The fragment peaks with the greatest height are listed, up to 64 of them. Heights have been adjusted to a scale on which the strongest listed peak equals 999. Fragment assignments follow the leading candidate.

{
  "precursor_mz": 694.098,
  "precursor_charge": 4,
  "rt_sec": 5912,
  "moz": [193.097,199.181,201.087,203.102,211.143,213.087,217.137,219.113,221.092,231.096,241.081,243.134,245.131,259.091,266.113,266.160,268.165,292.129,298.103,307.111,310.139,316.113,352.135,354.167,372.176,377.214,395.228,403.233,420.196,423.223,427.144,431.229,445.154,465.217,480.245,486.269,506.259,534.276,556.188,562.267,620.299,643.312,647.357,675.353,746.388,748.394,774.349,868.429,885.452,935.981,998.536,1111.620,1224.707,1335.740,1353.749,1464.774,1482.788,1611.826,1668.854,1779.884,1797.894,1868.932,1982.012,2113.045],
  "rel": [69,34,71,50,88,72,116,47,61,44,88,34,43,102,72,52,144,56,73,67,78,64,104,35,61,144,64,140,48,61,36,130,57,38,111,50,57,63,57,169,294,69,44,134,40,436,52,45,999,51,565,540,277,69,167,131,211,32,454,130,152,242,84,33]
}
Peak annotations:
- int. GY-CO, 193.097
- int. AE, 201.087
- a_2, 203.102
- int. PI, 211.143
- b_2-H2O, 213.087
- int. ML-CO, 217.137
- int. GY, 221.092
- b_2, 231.096
- int. EE-H2O, 241.081
- int. EI, 243.134
- int. ML, 245.131
- int. EE, 259.091
- int. HK, 266.160
- int. PIG, 268.165
- int. EGE-H2O, 298.103
- b_3-H2O, 310.139
- int. EGE, 316.113
- int. EEI-H2O, 354.167
- int. EEI, 372.176
- y_3, 377.214
- b_4-H2O, 423.223
- int. PIGY, 431.229
- int. EGEE, 445.154
- int. IGYM, 465.217
- b_5-H2O, 480.245
- y_4, 506.259
- int. PIGYM, 562.267
- y_5, 620.299
- b_6-H2O, 643.312
- int. PIGYML, 675.353
- y_6, 748.394
- b_7-H2O, 774.349
- y_7-NH3, 868.429
- y_7, 885.452
- y_8, 998.536
- y_9, 1111.620
- y_10, 1224.707
- y_11-H2O, 1335.740
- y_11, 1353.749
- y_12-H2O, 1464.774
- y_12, 1482.788
- y_13, 1611.826
- y_14, 1668.854
- y_15-H2O, 1779.884
- y_15, 1797.894
- y_16, 1868.932
- y_17, 1982.012
- y_18, 2113.045
Top candidate: ETPIGYMLAEGEEEILLHKNETTR
Estimated probability: 99%
Modifications: none
Chemical formula: C120H193N31O42S
Calculated mass: 2772.3640 Da
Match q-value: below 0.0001
Source protein: S1 domain protein (BG04_2958, A0A0B6ANS3)
Location: 16-39
Taxon: Priestia megaterium
Measured neutral mass: 2772.363 Da

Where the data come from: The biological material was derived from Priestia megaterium NBRC 15308 = ATCC 14581. The sample: strain: NBRC 15308 (ATCC 14581). Protein cleavage by trypsin. Data acquired on Q Exactive.